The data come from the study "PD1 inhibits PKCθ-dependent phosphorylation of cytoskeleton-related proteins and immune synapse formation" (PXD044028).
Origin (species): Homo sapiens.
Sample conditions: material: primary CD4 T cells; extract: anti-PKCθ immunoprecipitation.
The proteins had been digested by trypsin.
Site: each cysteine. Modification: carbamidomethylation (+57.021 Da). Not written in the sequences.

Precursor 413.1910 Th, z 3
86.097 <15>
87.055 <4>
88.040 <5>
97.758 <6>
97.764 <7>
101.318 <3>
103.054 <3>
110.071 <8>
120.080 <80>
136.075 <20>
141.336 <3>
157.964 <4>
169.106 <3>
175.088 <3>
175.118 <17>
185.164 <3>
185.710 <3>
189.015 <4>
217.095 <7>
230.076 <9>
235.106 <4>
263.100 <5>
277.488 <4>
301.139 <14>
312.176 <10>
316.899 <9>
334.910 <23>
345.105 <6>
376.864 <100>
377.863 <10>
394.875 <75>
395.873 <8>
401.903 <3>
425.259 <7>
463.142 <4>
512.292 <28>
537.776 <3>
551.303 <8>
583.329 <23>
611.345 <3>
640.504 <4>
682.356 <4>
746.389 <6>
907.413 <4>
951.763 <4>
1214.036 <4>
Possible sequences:
  FDDNYASLHR - 99%
Share of listed intensity explained: 41%; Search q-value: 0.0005; Residues the ladder does not order: F1-D2, D3-N4
Peak annotations: 86.097 [immonium L/I], 87.055 [immonium N], 88.040 [immonium D], 110.071 [immonium H], 120.080 [immonium F], 136.075 [immonium Y], 175.118 [y1], 235.106 [a2], 263.100 [b2], 312.176 [y2], 345.105 [int DDN], 425.259 [y3], 512.292 [y4], 583.329 [y5], 746.389 [y6]